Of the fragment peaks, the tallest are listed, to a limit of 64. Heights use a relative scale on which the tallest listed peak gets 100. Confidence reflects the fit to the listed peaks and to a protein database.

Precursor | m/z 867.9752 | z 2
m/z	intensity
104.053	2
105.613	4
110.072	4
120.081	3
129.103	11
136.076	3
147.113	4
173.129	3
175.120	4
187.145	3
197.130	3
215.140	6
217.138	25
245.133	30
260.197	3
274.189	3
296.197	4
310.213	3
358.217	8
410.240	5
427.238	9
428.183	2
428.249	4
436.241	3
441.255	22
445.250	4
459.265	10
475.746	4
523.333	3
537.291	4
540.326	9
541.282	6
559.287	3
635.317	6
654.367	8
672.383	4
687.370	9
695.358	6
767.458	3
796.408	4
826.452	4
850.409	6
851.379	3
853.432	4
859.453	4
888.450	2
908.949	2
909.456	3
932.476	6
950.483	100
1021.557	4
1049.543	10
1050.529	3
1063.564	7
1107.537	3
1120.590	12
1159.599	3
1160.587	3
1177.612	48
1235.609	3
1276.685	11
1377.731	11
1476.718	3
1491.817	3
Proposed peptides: {"MIITVGGLPGTGTTTTSK": "99%"}
PTMs: none
Formula: C74H131N19O26S
Theoretical neutral mass: 1733.9233 Da
Share of listed intensity explained: 74%
Source protein: Cytidylate kinase (cmk, Q6LZK1)
Observed mass: 1733.936 Da
Order not fixed by the main ion series: M1-I2, G12-T13, T15-S17
Ion assignments: immonium M = 104.053 | y1-H2O = 129.103 | y1 = 147.113 | int(IT-CO) = 187.145 | int(IT-H2O) = 197.130 | int(IT) = 215.140 | a2 = 217.138 | b2 = 245.133 | b3 = 358.217 | y4 = 436.241 | b4-H2O = 441.255 | b4 = 459.265 | y10^2 = 475.746 | y5 = 537.291 | b5-H2O = 540.326 | b7-H2O = 654.367 | b7 = 672.383 | y7 = 695.358 | b8-H2O = 767.458 | y8 = 796.408 | y9 = 853.432 | p-NH3^2 = 859.453 | y10-H2O = 932.476 | y10 = 950.483 | y11 = 1063.564 | y12 = 1120.590 | y13-H2O = 1159.599 | y13-NH3 = 1160.587 | y13 = 1177.612 | y14 = 1276.685 | y15 = 1377.731

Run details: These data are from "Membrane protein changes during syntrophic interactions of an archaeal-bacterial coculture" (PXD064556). The study covers Nitratidesulfovibrio vulgaris str. Hildenborough and Methanococcus maripaludis S2. Conditions of this sample: material: whole cells; medium: CCMA medium, anaerobic, 37 °C; time: stationary phase. Protease used: trypsin. Recorded with HCD fragmentation (instrument: Orbitrap Exploris 480).